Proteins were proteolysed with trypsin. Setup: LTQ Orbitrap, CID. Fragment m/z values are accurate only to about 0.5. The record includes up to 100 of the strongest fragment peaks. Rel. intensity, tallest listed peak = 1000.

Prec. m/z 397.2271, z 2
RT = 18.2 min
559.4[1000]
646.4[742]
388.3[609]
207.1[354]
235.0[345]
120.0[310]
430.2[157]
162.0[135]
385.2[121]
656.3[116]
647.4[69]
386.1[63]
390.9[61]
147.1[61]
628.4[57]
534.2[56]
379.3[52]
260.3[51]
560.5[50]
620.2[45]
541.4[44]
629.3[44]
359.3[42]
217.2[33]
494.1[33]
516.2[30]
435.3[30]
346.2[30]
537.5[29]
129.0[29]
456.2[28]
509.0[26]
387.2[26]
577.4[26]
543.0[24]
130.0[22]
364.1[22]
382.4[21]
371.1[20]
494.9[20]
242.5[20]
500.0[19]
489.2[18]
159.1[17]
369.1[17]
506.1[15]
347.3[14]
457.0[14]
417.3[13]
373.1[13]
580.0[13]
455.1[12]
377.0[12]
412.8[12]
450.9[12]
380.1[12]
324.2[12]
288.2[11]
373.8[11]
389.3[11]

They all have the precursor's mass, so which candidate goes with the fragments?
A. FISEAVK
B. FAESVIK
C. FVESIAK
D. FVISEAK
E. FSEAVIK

E; FSEAVIK. Matched b and y ion counts: 3 for A, 8 for B, 3 for C, 5 for D and 10 for E.

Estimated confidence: 0.99
Peak labels: 147.1 is y1; 207.1 is a2; 217.2 is b2-H2O; 235.0 is b2; 260.3 is y2; 346.2 is b3-H2O; 359.3 is y3; 364.1 is b3; 388.3 is p-H2O++; 430.2 is y4; 435.3 is b4; 516.2 is b5-H2O; 534.2 is b5; 541.4 is y5-H2O; 559.4 is y5; 560.5 is y5 13C; 628.4 is y6-H2O; 646.4 is y6